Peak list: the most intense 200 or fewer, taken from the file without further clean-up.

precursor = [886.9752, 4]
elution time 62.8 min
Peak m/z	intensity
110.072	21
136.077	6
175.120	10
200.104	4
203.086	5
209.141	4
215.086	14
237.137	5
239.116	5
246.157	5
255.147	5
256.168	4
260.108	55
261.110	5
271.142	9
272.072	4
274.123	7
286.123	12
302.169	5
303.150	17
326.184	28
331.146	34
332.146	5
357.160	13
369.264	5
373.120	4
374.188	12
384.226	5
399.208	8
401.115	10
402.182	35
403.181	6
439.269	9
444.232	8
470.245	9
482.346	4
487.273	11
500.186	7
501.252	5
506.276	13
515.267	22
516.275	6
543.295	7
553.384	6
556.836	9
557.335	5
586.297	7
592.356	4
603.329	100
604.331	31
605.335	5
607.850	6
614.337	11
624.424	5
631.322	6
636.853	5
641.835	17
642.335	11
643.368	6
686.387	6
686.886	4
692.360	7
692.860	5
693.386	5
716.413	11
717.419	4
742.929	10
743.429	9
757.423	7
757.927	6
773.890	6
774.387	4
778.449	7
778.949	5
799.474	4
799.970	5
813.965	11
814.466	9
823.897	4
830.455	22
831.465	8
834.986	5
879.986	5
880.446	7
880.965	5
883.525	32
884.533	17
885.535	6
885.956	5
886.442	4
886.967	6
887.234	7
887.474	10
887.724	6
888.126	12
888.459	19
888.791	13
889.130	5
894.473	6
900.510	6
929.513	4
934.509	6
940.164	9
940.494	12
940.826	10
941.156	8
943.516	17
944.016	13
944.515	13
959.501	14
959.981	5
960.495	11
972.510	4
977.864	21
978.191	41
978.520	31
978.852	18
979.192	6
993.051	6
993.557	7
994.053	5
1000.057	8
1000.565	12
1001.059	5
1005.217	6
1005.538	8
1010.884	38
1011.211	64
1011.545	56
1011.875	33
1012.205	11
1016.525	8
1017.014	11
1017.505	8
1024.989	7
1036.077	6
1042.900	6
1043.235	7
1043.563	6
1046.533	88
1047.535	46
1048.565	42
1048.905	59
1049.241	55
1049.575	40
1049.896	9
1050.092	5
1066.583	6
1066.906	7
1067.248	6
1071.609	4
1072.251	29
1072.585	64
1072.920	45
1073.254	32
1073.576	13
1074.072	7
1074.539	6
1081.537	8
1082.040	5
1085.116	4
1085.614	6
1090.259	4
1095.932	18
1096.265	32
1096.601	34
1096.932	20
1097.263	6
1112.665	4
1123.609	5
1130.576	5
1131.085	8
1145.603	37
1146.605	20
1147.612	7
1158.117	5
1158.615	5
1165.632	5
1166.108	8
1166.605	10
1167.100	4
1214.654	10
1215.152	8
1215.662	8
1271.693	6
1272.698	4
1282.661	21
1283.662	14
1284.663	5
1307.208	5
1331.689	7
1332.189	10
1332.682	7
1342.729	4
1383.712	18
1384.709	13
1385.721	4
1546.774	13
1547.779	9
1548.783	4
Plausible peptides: {"AGMAALVLRPPHALDLMQLYTHVSENLPPYAR": "almost certain"}
Formula: C160H254N44O43S2
Theoretical neutral mass: 3543.8483 Da
Error: +6.6 ppm
Bond coverage: 24 of 31
Source protein: Long-chain fatty acid transport protein 3 (SLC27A3, Q5K4L6)
Residues: 587-618
Protein's organism: Homo sapiens
Measured neutral mass: 3543.872 Da
Stretches of unproven order: A1-M3, P10-H12, L14-D15, M17-Q18, P29-Y30
Fragment matches:
- imm H, 110.072
- imm Y, 136.077
- y1, 175.120
- int MA, 203.086
- int HV-CO, 209.141
- int HV, 237.137
- int TH, 239.116
- y2, 246.157
- int AAL, 256.168
- b3, 260.108
- b3 M+1, 261.110
- int MAA, 274.123
- y5++, 302.169
- a4, 303.150
- b4, 331.146
- b4 M+1, 332.146
- int VLR, 369.264
- a5, 374.188
- b5, 402.182
- int LVLR, 482.346
- a6, 487.273
- int YTHV, 501.252
- y4, 506.276
- b6, 515.267
- b6 M+1, 516.275
- y5-NH3, 586.297
- y5, 603.329
- y5 M+1, 604.331
- y5 M+2, 605.335
- b12++, 607.850
- b7, 614.337
- int PPHALD, 631.322
- y11++, 641.835
- y11++ M+1, 642.335
- b13++, 643.368
- y12++, 692.360
- y12++ M+1, 692.860
- y6, 716.413
- y6 M+1, 717.419
- b15++, 757.423
- b15++ M+1, 757.927
- y13++, 773.890
- y13++ M+1, 774.387
- b16++, 813.965
- b16++ M+1, 814.466
- y7, 830.455
- y7 M+1, 831.465
- b9, 883.525
- b9 M+1, 884.533
- b9 M+2, 885.535
- b18-H2O++, 934.509
- y24+++, 940.164
- y24+++ M+1, 940.494
- y24+++ M+2, 940.826
- y24+++ M+3, 941.156
- b18++, 943.516
- b18++ M+1, 944.016
- b18++ M+2, 944.515
- y8, 959.501
- y16++, 959.981
- y8 M+1, 960.495
- b19++, 1000.057
- b19++ M+1, 1000.565
- b19++ M+2, 1001.059
- y26+++, 1010.884
- y26+++ M+1, 1011.211
- y26+++ M+2, 1011.545
- y26+++ M+3, 1011.875
- y17++, 1016.525
- y9, 1046.533
- y9 M+1, 1047.535
- y27+++, 1048.565
- y27+++ M+1, 1048.905
- y27+++ M+2, 1049.241
- y27+++ M+3, 1049.575
- y28+++, 1072.251
- b20-H2O++, 1072.585
- y29+++, 1095.932
- y29+++ M+1, 1096.265
- y29+++ M+2, 1096.601
- y29+++ M+3, 1096.932
- b21-NH3++, 1123.609
- y19++, 1130.576
- y19++ M+1, 1131.085
- y10, 1145.603
- y10 M+1, 1146.605
- y10 M+2, 1147.612
- y20++, 1166.108
- y20++ M+1, 1166.605
- y20++ M+2, 1167.100
- y11, 1282.661
- y11 M+1, 1283.662
- y11 M+2, 1284.663
- y23++, 1331.689
- y23++ M+1, 1332.189
- y23++ M+2, 1332.682
- y12, 1383.712
- y12 M+1, 1384.709
- y12 M+2, 1385.721
- y13, 1546.774
- y13 M+1, 1547.779
- y13 M+2, 1548.783

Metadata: Biological source: Homo sapiens. Protease for the digest: trypsin. The peptide ions were fragmented by HCD.